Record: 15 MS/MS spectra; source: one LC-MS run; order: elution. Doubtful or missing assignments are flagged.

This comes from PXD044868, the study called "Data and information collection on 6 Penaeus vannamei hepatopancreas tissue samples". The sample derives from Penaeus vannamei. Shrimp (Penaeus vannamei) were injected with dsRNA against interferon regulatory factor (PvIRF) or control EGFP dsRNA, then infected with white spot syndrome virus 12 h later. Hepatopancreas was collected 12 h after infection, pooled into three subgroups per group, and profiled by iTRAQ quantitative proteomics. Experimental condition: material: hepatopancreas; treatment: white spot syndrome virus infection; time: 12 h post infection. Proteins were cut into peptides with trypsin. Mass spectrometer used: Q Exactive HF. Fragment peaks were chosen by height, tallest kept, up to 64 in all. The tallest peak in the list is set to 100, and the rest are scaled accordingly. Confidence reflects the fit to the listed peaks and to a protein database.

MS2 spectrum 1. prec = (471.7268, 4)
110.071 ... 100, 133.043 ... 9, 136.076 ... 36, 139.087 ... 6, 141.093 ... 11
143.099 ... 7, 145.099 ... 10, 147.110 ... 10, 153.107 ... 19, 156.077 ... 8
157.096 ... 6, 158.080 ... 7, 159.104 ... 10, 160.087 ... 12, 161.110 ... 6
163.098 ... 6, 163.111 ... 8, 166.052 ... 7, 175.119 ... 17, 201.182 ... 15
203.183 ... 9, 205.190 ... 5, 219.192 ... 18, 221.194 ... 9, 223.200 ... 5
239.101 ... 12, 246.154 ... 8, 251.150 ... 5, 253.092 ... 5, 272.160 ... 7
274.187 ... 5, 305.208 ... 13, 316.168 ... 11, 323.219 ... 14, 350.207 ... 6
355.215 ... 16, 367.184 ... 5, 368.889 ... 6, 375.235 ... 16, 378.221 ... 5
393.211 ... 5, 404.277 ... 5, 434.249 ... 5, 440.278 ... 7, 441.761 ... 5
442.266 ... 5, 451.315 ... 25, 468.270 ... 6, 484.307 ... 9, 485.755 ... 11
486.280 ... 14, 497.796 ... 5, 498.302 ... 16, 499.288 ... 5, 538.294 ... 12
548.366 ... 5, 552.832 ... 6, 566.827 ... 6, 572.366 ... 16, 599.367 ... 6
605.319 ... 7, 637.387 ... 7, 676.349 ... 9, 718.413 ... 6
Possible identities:
* (itraq8)-YHIHDESC(cam)YTVR - 0.75
Identified fragments: 110.071: imm(H), 133.043: imm(C(cam)), 136.076: imm(Y), 175.119: y_1, 274.187: y_2, 367.184: b_6(3+), 375.235: y_3, 440.278: a_1, 468.270: b_1, 485.755: b_5(2+), 538.294: y_4, 718.413: b_3

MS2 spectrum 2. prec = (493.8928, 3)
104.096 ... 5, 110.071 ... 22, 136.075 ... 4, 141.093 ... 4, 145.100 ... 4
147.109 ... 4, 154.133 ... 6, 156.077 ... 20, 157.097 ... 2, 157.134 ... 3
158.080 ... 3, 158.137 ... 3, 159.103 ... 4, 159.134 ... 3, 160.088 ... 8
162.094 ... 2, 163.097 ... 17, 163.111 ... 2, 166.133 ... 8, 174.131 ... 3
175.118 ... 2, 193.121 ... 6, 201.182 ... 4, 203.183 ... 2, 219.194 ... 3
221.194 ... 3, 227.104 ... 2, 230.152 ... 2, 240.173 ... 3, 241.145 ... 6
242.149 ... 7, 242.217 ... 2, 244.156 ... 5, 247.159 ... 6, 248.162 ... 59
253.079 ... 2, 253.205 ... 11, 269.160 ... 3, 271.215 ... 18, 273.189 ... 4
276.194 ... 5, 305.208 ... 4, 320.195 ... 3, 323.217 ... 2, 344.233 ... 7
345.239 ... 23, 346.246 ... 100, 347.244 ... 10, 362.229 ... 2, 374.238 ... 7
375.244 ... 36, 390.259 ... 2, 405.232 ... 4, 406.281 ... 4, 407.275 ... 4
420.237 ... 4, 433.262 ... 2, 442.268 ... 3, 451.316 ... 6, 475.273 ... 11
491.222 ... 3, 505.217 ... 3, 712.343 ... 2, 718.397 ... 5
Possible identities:
* (itraq8)-DYEHC(cam)MALH - 0.40
Identified fragments: 110.071: imm(H), 136.075: imm(Y), 156.077: y_1, 269.160: y_2, 420.237: b_1, 505.217: b_5(2+), 712.343: b_3

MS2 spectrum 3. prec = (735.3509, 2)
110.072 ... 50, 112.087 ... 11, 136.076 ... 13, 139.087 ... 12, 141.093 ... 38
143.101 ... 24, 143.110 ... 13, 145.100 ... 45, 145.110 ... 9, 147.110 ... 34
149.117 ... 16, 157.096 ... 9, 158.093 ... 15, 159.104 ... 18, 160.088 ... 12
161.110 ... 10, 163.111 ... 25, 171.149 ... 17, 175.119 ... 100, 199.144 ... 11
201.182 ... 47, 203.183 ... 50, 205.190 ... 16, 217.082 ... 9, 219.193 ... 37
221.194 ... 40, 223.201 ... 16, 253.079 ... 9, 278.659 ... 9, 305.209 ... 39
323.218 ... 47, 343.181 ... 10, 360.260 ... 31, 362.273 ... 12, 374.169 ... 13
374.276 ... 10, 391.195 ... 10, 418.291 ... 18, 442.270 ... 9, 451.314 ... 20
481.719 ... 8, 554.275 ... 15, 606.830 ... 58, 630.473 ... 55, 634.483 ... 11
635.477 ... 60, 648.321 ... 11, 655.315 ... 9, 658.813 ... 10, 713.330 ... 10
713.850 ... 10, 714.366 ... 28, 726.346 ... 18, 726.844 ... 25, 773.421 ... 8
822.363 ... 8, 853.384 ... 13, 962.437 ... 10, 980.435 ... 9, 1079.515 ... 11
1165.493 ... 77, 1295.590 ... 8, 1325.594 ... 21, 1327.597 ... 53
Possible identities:
* (itraq8)-C(cam)N(-nh3)PYGTVSER - 0.40
Identified fragments: 112.087: imm(R-NH3), 136.076: imm(Y), 158.093: y_1-NH3, 175.119: y_1, 374.169: y_3-NH3, 391.195: y_3, 726.346: prec-H2O(2+), 726.844: prec-NH3(2+), 962.437: b_6-H2O, 980.435: b_6, 1079.515: b_7, 1295.590: b_9

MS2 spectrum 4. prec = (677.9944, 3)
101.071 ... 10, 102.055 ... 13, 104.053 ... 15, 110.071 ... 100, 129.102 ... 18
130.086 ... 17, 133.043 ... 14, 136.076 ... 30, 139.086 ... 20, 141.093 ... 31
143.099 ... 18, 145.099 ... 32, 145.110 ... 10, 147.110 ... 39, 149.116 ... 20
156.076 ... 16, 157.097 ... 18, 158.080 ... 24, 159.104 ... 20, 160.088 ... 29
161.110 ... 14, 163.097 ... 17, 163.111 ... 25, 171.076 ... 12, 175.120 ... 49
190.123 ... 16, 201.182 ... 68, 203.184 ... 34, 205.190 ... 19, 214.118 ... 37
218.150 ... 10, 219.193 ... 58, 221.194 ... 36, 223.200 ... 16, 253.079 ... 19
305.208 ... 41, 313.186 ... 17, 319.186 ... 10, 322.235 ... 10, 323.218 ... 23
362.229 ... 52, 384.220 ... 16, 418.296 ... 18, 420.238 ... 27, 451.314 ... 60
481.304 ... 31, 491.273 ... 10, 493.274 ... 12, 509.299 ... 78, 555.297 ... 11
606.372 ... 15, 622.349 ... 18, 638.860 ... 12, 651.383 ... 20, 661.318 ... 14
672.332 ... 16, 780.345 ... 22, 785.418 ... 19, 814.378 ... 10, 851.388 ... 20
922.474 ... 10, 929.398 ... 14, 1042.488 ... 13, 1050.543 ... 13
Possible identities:
* (itraq8)-DAC(cam)EAMGAHLARPDDV - 0.75
Identified fragments: 102.055: imm(E), 104.053: imm(M), 110.071: imm(H), 133.043: imm(C(cam)), 420.238: b_1, 491.273: b_2, 672.332: y_6, 780.345: b_4, 785.418: y_7, 851.388: b_5, 922.474: y_8, 1050.543: y_10

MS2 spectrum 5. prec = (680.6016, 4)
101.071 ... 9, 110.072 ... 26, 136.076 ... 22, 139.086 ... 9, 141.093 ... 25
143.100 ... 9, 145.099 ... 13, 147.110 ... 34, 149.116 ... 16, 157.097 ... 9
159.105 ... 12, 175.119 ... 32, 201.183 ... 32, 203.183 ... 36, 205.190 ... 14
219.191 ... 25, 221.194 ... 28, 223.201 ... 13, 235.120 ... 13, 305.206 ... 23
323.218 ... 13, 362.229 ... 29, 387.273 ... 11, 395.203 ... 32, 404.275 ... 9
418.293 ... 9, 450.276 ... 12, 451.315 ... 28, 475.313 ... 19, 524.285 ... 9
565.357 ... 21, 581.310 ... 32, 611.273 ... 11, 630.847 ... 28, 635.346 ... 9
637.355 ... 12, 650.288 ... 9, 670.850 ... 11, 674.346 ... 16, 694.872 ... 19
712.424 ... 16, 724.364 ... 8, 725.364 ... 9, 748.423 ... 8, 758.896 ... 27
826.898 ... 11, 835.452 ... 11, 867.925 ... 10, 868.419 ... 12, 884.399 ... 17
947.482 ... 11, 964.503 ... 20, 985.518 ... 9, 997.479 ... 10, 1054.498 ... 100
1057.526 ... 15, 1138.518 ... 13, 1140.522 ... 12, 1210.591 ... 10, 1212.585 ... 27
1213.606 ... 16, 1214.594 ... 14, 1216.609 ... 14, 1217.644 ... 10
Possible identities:
* (itraq8)-VTIHYENVQAGM(ox)ESQFNK(itraq8) - 0.99
Molecular formula: C105[13C]14H187N31[15N]2O37S
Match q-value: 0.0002
Identified fragments: 101.071: imm(Q), 110.072: imm(H), 136.076: imm(Y), 404.275: b_1, 451.315: y_1, 524.285: b_6(2+), 565.357: y_2, 581.310: b_7(2+), 630.847: b_8(2+), 694.872: b_9(2+), 712.424: y_3, 758.896: b_11(2+)

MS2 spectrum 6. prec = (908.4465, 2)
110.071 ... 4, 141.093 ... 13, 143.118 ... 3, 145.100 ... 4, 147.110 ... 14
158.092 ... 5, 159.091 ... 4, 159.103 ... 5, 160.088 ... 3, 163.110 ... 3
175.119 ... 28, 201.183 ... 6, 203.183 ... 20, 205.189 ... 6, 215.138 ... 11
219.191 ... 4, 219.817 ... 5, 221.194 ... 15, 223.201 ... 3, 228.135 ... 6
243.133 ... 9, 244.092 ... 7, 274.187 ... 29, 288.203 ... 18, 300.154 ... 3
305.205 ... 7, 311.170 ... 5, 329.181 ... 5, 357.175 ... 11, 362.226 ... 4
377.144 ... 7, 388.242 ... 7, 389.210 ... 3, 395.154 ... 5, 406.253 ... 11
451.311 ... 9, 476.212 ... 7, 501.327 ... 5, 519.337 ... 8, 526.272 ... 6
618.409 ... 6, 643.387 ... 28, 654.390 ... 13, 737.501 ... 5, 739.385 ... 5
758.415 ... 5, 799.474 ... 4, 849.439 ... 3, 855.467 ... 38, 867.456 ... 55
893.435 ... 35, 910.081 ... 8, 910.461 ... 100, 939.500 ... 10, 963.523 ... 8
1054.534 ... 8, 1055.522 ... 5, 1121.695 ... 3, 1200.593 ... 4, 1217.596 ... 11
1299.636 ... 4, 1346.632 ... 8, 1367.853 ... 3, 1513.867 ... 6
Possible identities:
* IEGGIEYDSLNVHDVR - 0.99
Molecular formula: C78H122N22O28
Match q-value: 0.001
Identified fragments: 110.071: imm(H), 158.092: y_1-NH3, 175.119: y_1, 215.138: a_2, 228.135: internal-GGI, 243.133: b_2, 244.092: internal-EGG, 274.187: y_2, 300.154: b_3, 329.181: a_4, 357.175: b_4, 389.210: y_3, 526.272: y_4, 739.385: y_6, 939.500: y_8, 1054.534: y_9, 1217.596: y_10, 1346.632: y_11

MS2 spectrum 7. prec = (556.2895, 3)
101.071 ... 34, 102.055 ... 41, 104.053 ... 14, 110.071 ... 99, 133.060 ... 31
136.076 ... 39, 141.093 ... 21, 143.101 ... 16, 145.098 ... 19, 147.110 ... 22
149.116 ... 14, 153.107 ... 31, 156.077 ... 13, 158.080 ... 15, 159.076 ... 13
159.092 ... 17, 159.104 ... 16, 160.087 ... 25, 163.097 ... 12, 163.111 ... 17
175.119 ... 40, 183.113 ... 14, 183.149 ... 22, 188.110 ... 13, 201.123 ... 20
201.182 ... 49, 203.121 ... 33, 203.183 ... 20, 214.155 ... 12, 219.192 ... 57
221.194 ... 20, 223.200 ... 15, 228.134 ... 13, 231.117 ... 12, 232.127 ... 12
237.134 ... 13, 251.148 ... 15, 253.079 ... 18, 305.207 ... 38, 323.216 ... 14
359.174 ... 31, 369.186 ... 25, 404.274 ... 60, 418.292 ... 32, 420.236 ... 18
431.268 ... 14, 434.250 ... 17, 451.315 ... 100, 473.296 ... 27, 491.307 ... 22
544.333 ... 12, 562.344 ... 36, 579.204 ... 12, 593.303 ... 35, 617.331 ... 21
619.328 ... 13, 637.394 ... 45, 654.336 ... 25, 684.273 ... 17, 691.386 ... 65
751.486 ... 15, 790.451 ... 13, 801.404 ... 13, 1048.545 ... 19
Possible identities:
* (itraq8)-VSAEVEEHLHVN - 0.99
Molecular formula: C65[13C]7H115N20[15N]O24
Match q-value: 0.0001
Identified fragments: 102.055: imm(E), 110.071: imm(H), 133.060: y_1, 232.127: y_2, 369.186: y_3, 404.274: b_1, 473.296: b_2-H2O, 491.307: b_2, 544.333: b_3-H2O, 562.344: b_3, 593.303: b_8(2+), 619.328: y_5, 691.386: b_4, 790.451: b_5, 1048.545: b_7

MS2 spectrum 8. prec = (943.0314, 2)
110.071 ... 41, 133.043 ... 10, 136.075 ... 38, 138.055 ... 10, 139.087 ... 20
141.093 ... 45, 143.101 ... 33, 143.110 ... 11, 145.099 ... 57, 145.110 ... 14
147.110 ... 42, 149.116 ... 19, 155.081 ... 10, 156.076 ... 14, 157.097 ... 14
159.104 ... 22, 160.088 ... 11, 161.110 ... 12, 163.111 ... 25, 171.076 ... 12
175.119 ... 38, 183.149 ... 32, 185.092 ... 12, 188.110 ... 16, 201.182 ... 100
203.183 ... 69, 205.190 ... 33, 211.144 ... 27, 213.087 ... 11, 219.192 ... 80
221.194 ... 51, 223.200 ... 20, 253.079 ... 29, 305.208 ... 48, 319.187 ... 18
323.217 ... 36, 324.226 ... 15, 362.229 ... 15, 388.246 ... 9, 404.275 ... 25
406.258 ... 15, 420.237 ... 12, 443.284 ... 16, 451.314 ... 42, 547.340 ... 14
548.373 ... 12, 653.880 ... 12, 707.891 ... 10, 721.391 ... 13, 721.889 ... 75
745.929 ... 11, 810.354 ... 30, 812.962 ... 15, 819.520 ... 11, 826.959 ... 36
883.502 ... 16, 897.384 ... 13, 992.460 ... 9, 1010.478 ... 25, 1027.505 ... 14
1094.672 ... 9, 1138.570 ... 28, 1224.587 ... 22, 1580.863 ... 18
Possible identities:
* (itraq8)-TC(cam)EDSLK(itraq8)PILT - 0.90
Molecular formula: C68[13C]14H141N19[15N]2O26S
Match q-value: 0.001
Identified fragments: 133.043: imm(C(cam)), 406.258: b_1, 443.284: y_4, 721.889: b_7(2+), 810.354: b_4, 826.959: b_9(2+), 883.502: b_10(2+), 897.384: b_5, 992.460: b_6-H2O, 1010.478: b_6

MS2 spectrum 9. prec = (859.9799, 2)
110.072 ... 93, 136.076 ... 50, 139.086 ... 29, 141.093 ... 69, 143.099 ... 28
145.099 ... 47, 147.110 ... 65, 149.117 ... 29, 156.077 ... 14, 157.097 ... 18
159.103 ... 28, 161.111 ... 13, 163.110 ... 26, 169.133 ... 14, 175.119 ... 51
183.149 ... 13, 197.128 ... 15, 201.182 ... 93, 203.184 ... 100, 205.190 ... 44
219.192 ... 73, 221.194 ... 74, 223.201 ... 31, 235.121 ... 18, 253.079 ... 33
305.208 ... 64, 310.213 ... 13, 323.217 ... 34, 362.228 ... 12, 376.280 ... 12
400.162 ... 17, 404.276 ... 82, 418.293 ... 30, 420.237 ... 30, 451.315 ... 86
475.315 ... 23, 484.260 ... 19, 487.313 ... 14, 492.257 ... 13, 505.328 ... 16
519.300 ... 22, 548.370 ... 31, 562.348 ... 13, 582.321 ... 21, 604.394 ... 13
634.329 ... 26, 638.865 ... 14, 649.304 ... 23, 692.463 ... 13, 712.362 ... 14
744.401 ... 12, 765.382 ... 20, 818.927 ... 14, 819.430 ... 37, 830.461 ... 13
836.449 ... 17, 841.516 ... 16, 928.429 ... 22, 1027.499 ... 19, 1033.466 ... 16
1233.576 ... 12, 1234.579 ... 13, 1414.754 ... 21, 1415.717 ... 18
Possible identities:
* (itraq8)-VDDMYVLQK(itraq8) - 0.99
Molecular formula: C63[13C]14H127N17[15N]2O22S
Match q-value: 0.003
Identified fragments: 136.076: imm(Y), 305.208: cleaved tag, 376.280: a_1, 404.276: b_1, 451.315: y_1, 519.300: b_2, 562.348: y_2-NH3, 634.329: b_3, 692.463: y_3, 765.382: b_4, 928.429: b_5, 1027.499: b_6

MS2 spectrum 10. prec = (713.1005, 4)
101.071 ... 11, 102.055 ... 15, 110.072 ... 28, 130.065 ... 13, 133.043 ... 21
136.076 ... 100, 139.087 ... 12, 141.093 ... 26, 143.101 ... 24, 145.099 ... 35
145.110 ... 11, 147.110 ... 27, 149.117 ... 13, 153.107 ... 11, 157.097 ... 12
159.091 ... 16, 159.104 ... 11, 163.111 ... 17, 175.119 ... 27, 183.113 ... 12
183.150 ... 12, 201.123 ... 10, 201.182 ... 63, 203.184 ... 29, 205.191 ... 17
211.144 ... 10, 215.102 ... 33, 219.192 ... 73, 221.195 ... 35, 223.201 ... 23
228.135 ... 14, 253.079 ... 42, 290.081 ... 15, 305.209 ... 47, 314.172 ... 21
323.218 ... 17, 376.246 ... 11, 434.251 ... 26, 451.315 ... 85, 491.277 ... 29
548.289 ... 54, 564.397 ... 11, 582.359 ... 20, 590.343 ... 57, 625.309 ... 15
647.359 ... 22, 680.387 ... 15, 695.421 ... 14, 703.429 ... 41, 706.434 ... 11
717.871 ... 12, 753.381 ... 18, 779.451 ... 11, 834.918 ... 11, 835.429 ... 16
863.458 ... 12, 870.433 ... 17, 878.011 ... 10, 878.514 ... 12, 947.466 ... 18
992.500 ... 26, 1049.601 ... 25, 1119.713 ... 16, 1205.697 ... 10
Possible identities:
* (itraq8)-ENVQDGYAYAFDK(itraq8)DTYWR - 0.99
Molecular formula: C116[13C]14H185N31[15N]2O39
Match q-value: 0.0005
Identified fragments: 101.071: imm(Q), 102.055: imm(E), 136.076: imm(Y), 159.091: imm(W), 175.119: y_1, 305.209: cleaved tag, 434.251: b_1, 548.289: b_2, 625.309: y_4, 647.359: b_3, 717.871: y_8(2+), 753.381: y_9(2+), 834.918: y_10(2+), 870.433: y_11(2+), 947.466: b_6

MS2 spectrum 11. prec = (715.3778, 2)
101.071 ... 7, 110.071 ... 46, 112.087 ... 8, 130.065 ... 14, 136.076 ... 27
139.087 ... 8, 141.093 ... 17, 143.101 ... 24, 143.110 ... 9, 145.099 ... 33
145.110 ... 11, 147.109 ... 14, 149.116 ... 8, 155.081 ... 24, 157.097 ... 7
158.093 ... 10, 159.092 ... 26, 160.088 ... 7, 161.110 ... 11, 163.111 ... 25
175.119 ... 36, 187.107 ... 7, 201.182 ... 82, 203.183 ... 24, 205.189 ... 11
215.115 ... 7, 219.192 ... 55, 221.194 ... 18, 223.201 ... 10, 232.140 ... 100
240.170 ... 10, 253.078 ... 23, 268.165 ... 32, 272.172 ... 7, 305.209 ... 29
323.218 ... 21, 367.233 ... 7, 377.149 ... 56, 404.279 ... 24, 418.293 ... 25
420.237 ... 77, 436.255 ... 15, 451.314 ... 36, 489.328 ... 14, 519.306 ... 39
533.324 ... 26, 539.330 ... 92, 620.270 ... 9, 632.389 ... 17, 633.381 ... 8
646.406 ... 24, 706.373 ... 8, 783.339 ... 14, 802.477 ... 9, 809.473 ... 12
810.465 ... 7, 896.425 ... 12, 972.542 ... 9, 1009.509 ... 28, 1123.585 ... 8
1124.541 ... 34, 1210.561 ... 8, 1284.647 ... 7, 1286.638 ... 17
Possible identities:
* (itraq8)-DLLYWSDGR as its M+1 isotope - 0.99
Molecular formula: C58[13C]7H97N16[15N]O19
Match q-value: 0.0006
Identified fragments: 112.087: imm(R-NH3), 136.076: imm(Y), 158.093: y_1-NH3, 159.092: imm(W), 175.119: y_1, 215.115: y_2-NH3, 232.140: y_2, 420.237: b_1, 533.324: b_2, 620.270: y_5, 646.406: b_3, 783.339: y_6, 809.473: b_4, 896.425: y_7, 1009.509: y_8

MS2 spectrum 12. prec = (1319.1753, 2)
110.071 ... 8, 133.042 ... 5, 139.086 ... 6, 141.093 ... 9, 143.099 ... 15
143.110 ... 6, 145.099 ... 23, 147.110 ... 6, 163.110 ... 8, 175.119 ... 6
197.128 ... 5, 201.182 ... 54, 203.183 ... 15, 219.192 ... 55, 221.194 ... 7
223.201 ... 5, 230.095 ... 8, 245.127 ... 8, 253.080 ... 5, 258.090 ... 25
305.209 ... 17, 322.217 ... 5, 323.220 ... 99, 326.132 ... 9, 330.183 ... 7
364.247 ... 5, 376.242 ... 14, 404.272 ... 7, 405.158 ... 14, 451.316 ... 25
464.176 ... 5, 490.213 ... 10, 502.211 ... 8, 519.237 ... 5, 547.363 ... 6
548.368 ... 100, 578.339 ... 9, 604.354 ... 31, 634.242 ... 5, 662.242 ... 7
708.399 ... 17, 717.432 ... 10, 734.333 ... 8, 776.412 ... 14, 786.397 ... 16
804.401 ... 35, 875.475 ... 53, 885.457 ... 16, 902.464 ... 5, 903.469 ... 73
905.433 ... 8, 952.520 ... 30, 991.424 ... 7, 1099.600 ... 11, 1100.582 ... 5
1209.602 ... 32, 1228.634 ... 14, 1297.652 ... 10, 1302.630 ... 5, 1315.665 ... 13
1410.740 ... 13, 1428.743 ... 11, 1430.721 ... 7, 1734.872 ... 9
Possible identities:
* (itraq8)-Q(-nh3)VDSSVPVESLPC(cam)PFC(cam)PK(itraq8) - 0.70
Identified fragments: 133.042: imm(C(cam)), 305.209: cleaved tag, 405.158: internal-C(cam)PF, 451.316: y_1, 502.211: internal-PC(cam)PF, 548.368: y_2, 662.242: internal-PC(cam)PFC(cam), 708.399: y_3, 786.397: b_5-H2O, 804.401: b_5, 875.475: a_6, 885.457: b_6-H2O, 903.469: b_6, 952.520: y_5, 1099.600: b_8, 1209.602: y_7, 1228.634: b_9, 1297.652: b_10-H2O, 1315.665: b_10, 1410.740: b_11-H2O, 1428.743: b_11, 1734.872: y_12

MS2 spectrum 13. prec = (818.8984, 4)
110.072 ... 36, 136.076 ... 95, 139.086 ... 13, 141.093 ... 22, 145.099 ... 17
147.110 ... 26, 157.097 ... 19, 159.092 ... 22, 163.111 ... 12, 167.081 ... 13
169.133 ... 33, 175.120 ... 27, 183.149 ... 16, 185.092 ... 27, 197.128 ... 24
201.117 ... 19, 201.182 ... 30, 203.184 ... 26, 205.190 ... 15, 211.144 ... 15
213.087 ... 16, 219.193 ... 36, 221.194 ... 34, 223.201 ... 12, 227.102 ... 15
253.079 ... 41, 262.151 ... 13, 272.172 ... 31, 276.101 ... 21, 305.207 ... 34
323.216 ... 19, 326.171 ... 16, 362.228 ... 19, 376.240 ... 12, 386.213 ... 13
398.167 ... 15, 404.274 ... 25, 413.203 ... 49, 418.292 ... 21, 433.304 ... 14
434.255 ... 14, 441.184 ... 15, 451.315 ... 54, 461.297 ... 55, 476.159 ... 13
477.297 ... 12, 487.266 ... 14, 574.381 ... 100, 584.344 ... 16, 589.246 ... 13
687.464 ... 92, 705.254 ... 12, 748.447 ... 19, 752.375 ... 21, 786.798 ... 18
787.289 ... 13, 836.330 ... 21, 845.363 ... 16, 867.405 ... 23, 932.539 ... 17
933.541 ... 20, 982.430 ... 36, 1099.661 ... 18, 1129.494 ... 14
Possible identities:
* (itraq8)-GVLLPSIDPVEC(cam)PDGQYFNDQHTNPR - 0.90
Molecular formula: C136[13C]7H218N39[15N]O46S
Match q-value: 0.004
Identified fragments: 110.072: imm(H), 136.076: imm(Y), 175.120: y_1, 272.172: y_2, 326.171: internal-IDP, 362.228: b_1, 386.213: y_3, 398.167: internal-PDGQ, 413.203: internal-PSID, 433.304: a_2, 461.297: b_2, 487.266: y_4, 574.381: b_3, 687.464: b_4, 752.375: y_6, 867.405: y_7, 1099.661: b_8

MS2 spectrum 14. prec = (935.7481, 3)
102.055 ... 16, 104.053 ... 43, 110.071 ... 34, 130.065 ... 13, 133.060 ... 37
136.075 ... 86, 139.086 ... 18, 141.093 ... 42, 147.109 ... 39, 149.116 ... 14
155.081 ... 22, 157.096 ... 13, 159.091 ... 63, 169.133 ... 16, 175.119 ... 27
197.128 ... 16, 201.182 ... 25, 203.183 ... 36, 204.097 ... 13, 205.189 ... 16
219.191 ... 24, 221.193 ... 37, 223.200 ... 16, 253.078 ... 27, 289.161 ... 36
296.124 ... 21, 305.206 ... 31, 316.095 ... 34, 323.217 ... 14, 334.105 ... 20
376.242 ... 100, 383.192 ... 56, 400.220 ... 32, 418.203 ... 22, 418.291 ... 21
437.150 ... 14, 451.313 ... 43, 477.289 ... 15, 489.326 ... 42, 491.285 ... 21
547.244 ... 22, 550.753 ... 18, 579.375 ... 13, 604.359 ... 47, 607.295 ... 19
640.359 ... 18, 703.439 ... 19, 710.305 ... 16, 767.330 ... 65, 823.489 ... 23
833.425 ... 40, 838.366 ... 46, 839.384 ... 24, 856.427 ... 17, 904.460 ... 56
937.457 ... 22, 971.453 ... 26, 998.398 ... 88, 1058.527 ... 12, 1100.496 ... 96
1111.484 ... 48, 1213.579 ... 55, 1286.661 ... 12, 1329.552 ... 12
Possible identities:
* (itraq8)-ATYTDDEIM(ox)DSMIC(cam)AGYEEGGR as its M+1 isotope - 0.85
* (itraq8)-ATYTDDEIMDSM(ox)IC(cam)AGYEEGGR as its M+1 isotope - 0.05
Molecular formula: C108[13C]7H178N29[15N]O45S3
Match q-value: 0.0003
Identified fragments for the first candidate: 102.055: imm(E), 104.053: imm(M), 136.075: imm(Y), 175.119: y_1, 289.161: y_3, 316.095: internal-DSM-H2O, 334.105: internal-DSM, 376.242: b_1, 418.203: y_4, 477.289: b_2, 547.244: y_5, 640.359: b_3, 710.305: y_6, 767.330: y_7, 838.366: y_8, 856.427: b_5, 971.453: b_6, 998.398: y_9, 1100.496: b_7, 1111.484: y_10, 1213.579: b_8, 1329.552: y_12

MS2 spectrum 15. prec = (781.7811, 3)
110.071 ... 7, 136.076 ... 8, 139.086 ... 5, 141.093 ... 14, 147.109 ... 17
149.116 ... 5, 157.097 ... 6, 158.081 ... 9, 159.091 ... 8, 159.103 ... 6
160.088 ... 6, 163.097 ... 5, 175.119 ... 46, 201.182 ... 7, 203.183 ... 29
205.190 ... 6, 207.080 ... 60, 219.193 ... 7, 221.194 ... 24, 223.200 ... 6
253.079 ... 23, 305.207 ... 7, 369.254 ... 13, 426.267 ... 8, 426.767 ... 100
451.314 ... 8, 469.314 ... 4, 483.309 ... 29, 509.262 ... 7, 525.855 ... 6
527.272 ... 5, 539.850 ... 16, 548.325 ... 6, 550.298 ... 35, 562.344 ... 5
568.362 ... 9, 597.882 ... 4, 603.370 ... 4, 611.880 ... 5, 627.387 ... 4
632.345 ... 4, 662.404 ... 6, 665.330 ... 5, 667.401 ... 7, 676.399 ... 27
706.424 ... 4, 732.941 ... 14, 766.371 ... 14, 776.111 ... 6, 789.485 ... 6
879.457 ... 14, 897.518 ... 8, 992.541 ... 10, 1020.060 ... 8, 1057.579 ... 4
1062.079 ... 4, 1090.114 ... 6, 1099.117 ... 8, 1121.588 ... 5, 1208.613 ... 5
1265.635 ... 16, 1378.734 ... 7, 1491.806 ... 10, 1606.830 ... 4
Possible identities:
* (itraq8)-K(itraq8)DLLGSELLTDFLDR - 0.99
Molecular formula: C91[13C]14H175N25[15N]2O32
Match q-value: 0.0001
Identified fragments: 175.119: y_1, 369.254: b_1(2+), 426.767: b_2(2+), 483.309: b_3(2+), 539.850: b_4(2+), 550.298: y_4, 568.362: b_5(2+), 603.370: b_6-NH3(2+), 611.880: b_6(2+), 665.330: y_5, 667.401: b_7-H2O(2+), 676.399: b_7(2+), 732.941: b_8(2+), 766.371: y_6, 776.111: prec-NH3(3+), 789.485: b_9(2+), 879.457: y_7, 897.518: b_11(2+), 992.541: y_8, 1121.588: y_9, 1208.613: y_10, 1265.635: y_11, 1378.734: y_12, 1491.806: y_13, 1606.830: y_14